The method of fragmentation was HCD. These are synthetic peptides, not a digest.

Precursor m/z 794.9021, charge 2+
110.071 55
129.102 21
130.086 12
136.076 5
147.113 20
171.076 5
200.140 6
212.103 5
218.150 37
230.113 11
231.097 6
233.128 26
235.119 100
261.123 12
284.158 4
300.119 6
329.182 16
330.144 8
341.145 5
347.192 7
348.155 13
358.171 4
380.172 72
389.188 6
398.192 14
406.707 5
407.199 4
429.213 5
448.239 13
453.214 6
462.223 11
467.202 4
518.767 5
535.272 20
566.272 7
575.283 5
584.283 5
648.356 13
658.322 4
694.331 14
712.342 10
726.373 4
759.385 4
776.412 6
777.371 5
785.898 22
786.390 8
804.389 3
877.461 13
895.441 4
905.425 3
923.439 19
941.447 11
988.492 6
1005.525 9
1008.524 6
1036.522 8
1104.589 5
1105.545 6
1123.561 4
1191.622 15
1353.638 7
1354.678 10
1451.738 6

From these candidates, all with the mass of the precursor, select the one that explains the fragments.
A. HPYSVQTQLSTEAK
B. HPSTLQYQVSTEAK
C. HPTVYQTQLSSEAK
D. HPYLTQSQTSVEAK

A, sequence HPYSVQTQLSTEAK. Count of matched b and y ions: 19 for A, 9 for B, 7 for C and 8 for D.

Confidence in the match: 99%
Fragment assignments:
b2: 235.119
b3-H2O: 380.172
imm(H): 110.071
y2: 218.150
int. PY-CO: 233.128
precursor-H2O 2+: 785.898
y1-H2O: 129.102
y1: 147.113
y5: 535.272
b8-H2O: 923.439
y3-H2O: 329.182
y11: 1191.622
b7-H2O 2+: 398.192
b6-H2O: 694.331
y4: 448.239
int. PYS: 348.155
y6: 648.356
y8: 877.461
int. PY: 261.123
y1-NH3: 130.086
b8: 941.447
int. QT: 230.113
b8-H2O 2+: 462.223
y12: 1354.678
b6: 712.342
y9: 1005.525
b9-H2O: 1036.522
precursor-NH3 2+: 786.390
int. PYS-H2O: 330.144
y3: 347.192
b12-H2O: 1353.638
b5-H2O: 566.272
y7: 776.412
int. TE: 231.097
y13: 1451.738
y2-H2O: 200.140
y9-NH3: 988.492
y10: 1104.589
b5: 584.283
int. PYSVQ: 575.283
int. QT-H2O: 212.103
b9-H2O 2+: 518.767
imm(Y): 136.076
b4-H2O: 467.202
b10-H2O: 1123.561
y7-NH3: 759.385
int. QTQ: 358.171
y13 2+: 726.373
b7 2+: 407.199